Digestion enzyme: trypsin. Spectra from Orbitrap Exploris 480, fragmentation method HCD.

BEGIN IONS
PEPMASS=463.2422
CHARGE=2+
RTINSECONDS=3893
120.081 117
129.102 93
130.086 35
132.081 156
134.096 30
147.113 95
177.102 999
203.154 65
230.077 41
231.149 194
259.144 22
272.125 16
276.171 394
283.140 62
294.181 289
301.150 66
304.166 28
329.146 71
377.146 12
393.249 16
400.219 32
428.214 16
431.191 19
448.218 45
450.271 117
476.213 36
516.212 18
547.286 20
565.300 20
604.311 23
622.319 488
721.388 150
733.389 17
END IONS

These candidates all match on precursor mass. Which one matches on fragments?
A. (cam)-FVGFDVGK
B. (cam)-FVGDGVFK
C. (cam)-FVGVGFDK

The answer is B. Matched b and y ions: 5 for A, 9 for B and 5 for C.

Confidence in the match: 85%
Fragment assignments:
* 147.113 = y1
* 294.181 = y2
* 393.249 = y3
* 450.271 = y4
* 565.300 = y5
* 622.319 = y6
* 721.388 = y7
* 304.166 = b2
* 476.213 = b4
* 129.102 = y1-H2O
* 130.086 = y1-NH3
* 547.286 = y5-H2O
* 604.311 = y6-H2O
* 177.102 = a1
* 276.171 = a2
* 448.218 = a4
* 230.077 = GDG internal
* 272.125 = VGD internal
* 329.146 = VGDG internal
* 120.081 = Imm-F